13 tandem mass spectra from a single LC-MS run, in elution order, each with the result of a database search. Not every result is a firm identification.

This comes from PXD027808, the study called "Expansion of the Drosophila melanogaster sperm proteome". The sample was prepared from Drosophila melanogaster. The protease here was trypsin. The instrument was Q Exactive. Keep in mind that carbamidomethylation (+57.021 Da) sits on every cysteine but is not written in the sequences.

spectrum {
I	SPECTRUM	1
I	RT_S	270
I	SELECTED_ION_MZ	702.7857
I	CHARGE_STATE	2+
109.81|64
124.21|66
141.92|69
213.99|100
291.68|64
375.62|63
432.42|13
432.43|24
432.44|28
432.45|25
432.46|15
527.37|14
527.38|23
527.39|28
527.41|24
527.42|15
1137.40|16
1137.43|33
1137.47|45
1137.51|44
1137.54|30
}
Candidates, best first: not identified

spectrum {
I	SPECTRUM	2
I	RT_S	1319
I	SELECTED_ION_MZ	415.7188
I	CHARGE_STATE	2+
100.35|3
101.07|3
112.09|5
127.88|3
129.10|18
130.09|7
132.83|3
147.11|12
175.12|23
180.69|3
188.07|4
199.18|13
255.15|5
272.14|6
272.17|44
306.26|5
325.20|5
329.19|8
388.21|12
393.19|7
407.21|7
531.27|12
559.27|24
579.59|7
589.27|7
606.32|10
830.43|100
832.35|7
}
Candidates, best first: none found

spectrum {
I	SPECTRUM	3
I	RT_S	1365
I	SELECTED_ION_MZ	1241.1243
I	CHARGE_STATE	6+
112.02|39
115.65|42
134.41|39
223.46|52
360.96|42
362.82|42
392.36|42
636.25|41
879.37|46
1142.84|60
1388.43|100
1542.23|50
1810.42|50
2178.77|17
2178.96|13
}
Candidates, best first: no peptide assigned

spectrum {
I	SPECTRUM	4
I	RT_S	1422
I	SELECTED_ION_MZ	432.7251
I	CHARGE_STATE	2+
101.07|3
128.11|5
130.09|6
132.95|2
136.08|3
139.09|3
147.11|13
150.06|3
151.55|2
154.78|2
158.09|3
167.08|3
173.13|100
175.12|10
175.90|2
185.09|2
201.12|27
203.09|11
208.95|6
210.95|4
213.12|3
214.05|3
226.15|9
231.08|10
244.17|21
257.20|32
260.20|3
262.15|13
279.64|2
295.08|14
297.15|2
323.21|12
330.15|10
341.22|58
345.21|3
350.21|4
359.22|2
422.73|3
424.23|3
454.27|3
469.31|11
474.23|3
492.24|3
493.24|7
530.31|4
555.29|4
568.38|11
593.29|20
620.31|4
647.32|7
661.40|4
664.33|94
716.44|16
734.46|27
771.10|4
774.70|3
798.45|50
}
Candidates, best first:
* SIATTESR: 75%
Peak assignments:
| m/z | ion |
|---|---|
| 175.12 | y1 |
| 262.15 | y2 |
| 492.24 | y4 |
| 593.29 | y5 |
| 297.15 | y5^2 |
| 664.33 | y6 |
| 201.12 | b2 |
| 158.09 | y1-NH3 |
| 474.23 | y4-H2O |
| 173.13 | a2 |
| 244.17 | a3 |

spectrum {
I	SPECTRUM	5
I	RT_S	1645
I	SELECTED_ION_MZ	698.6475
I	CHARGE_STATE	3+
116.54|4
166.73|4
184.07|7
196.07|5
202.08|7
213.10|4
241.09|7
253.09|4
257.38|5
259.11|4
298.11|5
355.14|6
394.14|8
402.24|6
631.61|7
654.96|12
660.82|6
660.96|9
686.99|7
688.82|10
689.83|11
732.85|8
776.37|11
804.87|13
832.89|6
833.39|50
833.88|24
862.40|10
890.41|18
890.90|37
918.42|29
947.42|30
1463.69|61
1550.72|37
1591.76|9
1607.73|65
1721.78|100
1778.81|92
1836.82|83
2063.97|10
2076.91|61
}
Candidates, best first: not identified

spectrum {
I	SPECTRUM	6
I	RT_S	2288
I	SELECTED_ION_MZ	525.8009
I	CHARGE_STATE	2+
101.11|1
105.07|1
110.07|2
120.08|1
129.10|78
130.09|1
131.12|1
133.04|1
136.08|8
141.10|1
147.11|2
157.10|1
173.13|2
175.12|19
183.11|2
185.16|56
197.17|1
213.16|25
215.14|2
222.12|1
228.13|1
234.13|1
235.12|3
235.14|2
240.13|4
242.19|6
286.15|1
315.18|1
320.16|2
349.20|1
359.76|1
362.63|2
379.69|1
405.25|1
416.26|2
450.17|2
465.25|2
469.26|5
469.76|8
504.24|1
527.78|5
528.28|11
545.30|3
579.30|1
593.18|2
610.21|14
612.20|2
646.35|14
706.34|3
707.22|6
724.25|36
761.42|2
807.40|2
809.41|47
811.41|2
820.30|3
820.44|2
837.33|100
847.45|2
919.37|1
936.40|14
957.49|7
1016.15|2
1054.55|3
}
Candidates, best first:
* LKYTEIQR: 95%
Elemental formula: C47H79N13O14 | Error: +0.3 ppm | Intensity explained: 22% | Bond coverage: 6 of 7 | Organism: Drosophila melanogaster
Peak assignments:
| m/z | ion |
|---|---|
| 175.12 | y1 |
| 416.26 | y3 |
| 545.30 | y4 |
| 646.35 | y5 |
| 809.41 | y6 |
| 469.26 | y7^2 |
| 242.19 | b2 |
| 405.25 | b3 |
| 286.15 | y2-NH3 |
| 528.28 | y4-NH3 |
| 101.11 | immonium K |
| 136.08 | immonium Y |
Probably mixed in: IVLNCCDR (2+, m/z 525.25): b2 213.16, y3 450.17, y4 610.21, y5 724.25, y6 837.33, y7 936.40

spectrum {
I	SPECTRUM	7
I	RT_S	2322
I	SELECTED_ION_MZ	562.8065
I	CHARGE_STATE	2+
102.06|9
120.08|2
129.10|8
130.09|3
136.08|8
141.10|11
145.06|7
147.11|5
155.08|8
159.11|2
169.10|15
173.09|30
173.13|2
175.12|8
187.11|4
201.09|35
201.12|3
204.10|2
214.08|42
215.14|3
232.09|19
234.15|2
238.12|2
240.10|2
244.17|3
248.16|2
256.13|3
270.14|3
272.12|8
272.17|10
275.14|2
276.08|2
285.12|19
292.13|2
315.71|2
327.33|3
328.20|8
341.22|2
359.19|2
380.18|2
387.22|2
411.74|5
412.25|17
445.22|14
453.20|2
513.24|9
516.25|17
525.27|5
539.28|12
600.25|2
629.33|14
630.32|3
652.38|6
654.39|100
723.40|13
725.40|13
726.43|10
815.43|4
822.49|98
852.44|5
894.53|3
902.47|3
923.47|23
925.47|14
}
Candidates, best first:
* SGSAPAPSVVPR: 85%
Elemental formula: C48H81N15O16 | Error: -0.1 ppm | Intensity explained: 50% | Bond coverage: 6 of 11
Peak assignments:
| m/z | ion |
|---|---|
| 175.12 | y1 |
| 272.17 | y2 |
| 654.39 | y6 |
| 822.49 | y8 |
| 411.74 | y8^2 |
| 145.06 | b2 |
| 232.09 | b3 |
| 214.08 | b3-H2O |
| 285.12 | b4-H2O |
| 453.20 | b6-H2O |
| 204.10 | a3 |
| 141.10 | int. AP-CO |
| 159.11 | int. SV-CO |
| 169.10 | int. AP |
| 187.11 | int. SV |
| 238.12 | int. SAP-H2O |
| 256.13 | int. SAP |

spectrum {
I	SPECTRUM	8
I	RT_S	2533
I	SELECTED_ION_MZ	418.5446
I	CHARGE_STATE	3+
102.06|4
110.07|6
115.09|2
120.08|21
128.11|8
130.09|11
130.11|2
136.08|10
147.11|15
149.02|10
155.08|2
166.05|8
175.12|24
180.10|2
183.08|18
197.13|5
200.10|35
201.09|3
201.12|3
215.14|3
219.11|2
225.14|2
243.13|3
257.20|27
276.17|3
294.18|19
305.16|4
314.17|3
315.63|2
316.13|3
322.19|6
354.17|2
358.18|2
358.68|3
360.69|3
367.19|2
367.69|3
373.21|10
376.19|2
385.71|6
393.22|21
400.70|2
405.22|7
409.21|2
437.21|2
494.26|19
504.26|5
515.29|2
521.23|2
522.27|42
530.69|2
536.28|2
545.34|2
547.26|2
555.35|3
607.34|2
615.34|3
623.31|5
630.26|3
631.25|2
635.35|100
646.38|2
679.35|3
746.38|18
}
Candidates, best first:
* KKDCDLAEFK: 80%
Peak assignments:
| m/z | ion |
|---|---|
| 147.11 | y1 |
| 294.18 | y2 |
| 494.26 | y4 |
| 607.34 | y5 |
| 257.20 | b2 |
| 130.09 | y1-NH3 |
| 276.17 | y2-H2O |
| 405.22 | y3-H2O |
| 630.26 | b5-NH3 |
| 315.63 | b5-NH3^2 |
| 314.17 | int. LAE |
| 102.06 | immonium E |
| 120.08 | immonium F |

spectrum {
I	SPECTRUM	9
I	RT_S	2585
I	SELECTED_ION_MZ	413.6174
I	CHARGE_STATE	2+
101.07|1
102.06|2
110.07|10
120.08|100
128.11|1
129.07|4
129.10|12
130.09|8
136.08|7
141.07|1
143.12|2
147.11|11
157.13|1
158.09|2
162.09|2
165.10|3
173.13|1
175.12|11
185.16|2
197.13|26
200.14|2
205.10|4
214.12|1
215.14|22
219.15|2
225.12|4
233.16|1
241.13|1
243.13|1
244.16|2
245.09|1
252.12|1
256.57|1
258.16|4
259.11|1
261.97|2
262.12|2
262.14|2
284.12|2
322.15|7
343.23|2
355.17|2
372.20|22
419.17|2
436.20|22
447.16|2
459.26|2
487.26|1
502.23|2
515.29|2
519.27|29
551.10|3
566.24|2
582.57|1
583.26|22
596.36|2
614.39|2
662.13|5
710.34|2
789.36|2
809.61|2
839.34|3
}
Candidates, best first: none found

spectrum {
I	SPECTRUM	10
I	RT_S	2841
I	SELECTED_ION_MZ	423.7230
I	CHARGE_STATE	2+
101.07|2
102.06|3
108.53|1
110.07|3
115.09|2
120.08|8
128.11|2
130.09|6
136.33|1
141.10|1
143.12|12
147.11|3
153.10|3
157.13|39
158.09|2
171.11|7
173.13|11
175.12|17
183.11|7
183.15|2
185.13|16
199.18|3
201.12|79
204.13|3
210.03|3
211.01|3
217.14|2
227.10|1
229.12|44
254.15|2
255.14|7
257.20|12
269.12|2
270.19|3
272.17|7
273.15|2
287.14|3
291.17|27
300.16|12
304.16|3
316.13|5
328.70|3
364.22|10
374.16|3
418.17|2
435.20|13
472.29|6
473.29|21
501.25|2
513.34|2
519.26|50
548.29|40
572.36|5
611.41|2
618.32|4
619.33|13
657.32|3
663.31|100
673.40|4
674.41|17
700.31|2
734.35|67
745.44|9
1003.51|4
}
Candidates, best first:
* DLVPMSGK: 75%
Peak assignments:
| m/z | ion |
|---|---|
| 147.11 | y1 |
| 204.13 | y2 |
| 291.17 | y3 |
| 519.26 | y5 |
| 618.32 | y6 |
| 229.12 | b2 |
| 130.09 | y1-NH3 |
| 273.15 | y3-H2O |
| 501.25 | y5-H2O |
| 201.12 | a2 |
| 316.13 | int. PMS |
Probably mixed in: LADLMER (2+, m/z 424.22): y1 175.12, b2 185.13, b3 300.16, y2 304.16, y3 435.20, y4 548.29, y5 663.31, y6 734.35

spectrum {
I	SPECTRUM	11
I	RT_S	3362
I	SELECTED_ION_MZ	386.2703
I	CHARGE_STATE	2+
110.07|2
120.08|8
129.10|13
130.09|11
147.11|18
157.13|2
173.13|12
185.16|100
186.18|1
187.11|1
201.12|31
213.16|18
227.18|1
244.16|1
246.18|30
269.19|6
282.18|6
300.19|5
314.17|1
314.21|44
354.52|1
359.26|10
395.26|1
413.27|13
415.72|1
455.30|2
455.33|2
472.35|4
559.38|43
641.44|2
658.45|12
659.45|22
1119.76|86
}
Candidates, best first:
* LVSLLVK: 98%
Elemental formula: C37H70N8O9 | Error: -0.7 ppm | Intensity explained: 73% | Bond coverage: 6 of 6
Peak assignments:
| m/z | ion |
|---|---|
| 147.11 | y1 |
| 246.18 | y2 |
| 359.26 | y3 |
| 472.35 | y4 |
| 559.38 | y5 |
| 658.45 | y6 |
| 213.16 | b2 |
| 300.19 | b3 |
| 413.27 | b4 |
| 129.10 | y1-H2O |
| 130.09 | y1-NH3 |
| 282.18 | b3-H2O |
| 395.26 | b4-H2O |
| 185.16 | a2 |
| 173.13 | int. SL-CO |
| 187.11 | int. VS |
| 201.12 | int. SL |
| 227.18 | int. LL |
| 314.21 | int. SLL |

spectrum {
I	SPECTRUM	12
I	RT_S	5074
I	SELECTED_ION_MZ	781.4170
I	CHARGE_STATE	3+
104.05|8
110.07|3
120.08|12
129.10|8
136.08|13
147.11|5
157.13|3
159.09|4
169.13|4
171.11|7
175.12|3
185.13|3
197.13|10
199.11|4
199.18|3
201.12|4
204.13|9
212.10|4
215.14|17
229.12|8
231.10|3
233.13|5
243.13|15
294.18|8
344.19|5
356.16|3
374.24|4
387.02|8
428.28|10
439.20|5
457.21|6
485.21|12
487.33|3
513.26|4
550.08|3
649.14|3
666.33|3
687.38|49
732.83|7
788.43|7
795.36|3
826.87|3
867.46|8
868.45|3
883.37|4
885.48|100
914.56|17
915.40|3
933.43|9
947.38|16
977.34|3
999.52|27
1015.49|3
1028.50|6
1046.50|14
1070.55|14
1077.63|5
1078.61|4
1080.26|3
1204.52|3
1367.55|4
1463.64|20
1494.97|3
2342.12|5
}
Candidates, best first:
* ELMTETEVLLLANPTPSVQTR: 90%
Elemental formula: C101H172N26O35S | Error: +3.9 ppm | Intensity explained: 57% | Bond coverage: 9 of 20
Peak assignments:
| m/z | ion |
|---|---|
| 175.12 | y1 |
| 687.38 | y6 |
| 344.19 | y6^2 |
| 788.43 | y7 |
| 885.48 | y8 |
| 999.52 | y9 |
| 1070.55 | y10 |
| 243.13 | b2 |
| 933.43 | b8 |
| 1046.50 | b9 |
| 867.46 | y8-H2O |
| 868.45 | y8-NH3 |
| 356.16 | b3-H2O |
| 457.21 | b4-H2O |
| 1028.50 | b9-H2O |
| 215.14 | a2 |
| 157.13 | int. LA-CO |
| 171.11 | int. PT-CO |
| 185.13 | int. LA |
| 199.11 | int. PT |
| 201.12 | int. EV-CO |
| 212.10 | int. NP |
| 229.12 | int. EV |
| 231.10 | int. TE |
| 104.05 | immonium M |

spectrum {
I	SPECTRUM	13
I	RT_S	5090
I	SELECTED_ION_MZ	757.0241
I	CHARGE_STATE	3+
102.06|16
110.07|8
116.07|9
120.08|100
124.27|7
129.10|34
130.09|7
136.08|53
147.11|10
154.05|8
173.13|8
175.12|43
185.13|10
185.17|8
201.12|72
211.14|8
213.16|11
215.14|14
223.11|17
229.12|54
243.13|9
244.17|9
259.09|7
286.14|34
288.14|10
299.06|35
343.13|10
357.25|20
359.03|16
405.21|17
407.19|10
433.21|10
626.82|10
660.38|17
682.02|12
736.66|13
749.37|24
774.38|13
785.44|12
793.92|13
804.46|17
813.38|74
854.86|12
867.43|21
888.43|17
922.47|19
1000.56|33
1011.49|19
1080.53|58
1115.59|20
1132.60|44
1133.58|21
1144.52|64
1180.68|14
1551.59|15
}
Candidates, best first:
* VEGFIFVEGM[Oxidation]PSFPWM[Oxidation]AHR: 75%
Peak assignments:
| m/z | ion |
|---|---|
| 175.12 | y1 |
| 813.38 | y6 |
| 407.19 | y6^2 |
| 1144.52 | y9 |
| 229.12 | b2 |
| 286.14 | b3 |
| 433.21 | b4 |
| 1080.53 | y9-CH4SO |
| 201.12 | a2 |
| 405.21 | a4 |
| 102.06 | immonium E |
| 110.07 | immonium H |
| 120.08 | immonium F |